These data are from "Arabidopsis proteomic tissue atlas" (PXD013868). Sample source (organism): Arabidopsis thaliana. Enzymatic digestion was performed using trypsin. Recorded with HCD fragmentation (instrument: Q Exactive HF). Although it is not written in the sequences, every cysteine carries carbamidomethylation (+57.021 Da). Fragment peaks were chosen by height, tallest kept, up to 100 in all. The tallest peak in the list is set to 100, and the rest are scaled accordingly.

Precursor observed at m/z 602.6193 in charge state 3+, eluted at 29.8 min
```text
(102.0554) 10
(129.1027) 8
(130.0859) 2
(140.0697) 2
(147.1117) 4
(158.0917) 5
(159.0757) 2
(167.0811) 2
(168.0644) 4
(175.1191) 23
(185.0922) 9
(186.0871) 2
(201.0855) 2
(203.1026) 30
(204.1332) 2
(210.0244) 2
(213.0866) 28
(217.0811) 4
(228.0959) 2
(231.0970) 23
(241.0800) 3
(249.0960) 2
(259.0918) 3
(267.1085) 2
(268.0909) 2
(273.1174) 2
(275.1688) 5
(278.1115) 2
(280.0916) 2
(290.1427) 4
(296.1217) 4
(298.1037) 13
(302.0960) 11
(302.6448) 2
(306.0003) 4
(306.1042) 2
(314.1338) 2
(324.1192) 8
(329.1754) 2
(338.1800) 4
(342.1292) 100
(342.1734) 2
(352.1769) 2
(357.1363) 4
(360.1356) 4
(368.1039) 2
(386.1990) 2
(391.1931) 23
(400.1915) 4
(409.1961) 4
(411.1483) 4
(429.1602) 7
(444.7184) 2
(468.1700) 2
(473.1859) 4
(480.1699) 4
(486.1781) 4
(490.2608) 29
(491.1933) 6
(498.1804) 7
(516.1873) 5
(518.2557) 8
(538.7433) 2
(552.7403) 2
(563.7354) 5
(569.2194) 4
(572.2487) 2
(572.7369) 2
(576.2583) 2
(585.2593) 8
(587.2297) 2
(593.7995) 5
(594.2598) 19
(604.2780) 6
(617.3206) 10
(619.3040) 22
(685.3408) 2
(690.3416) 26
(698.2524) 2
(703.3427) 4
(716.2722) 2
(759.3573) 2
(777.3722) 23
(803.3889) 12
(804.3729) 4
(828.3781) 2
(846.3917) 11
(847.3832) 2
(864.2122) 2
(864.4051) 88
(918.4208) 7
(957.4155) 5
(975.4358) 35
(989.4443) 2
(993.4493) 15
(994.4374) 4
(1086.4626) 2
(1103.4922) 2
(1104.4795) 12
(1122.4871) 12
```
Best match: EHSHLVNADGEVNEAGK - 90%
Modifications: none; Calculated mass: 1804.8340 Da; Precursor mass error: +1.1 ppm; Share of listed intensity explained: 14%; Bonds covered: 12 of 16; Observed mass: 1804.836 Da; Residues whose order the peaks leave open: E1-H2, S3-H4, G10-E11, N13-E14
Annotation: 147.1117 (y1), 204.1332 (y2), 275.1688 (y3), 518.2557 (y5), 617.3206 (y6), 803.3889 (y8), 918.4208 (y9), 989.4443 (y10), 1103.4922 (y11), 267.1085 (b2), 491.1933 (b4), 604.2780 (b5), 302.6448 (b5^2+), 703.3427 (b6), 352.1769 (b6^2+), 409.1961 (b7^2+), 444.7184 (b8^2+), 129.1027 (y1-18), 130.0859 (y1-17), 386.1990 (y4-18), 1086.4626 (y11-17), 249.0960 (b2-18), 473.1859 (b4-18), 685.3408 (b6-18), 400.1915 (b7-18^2+), 102.0554 (a1)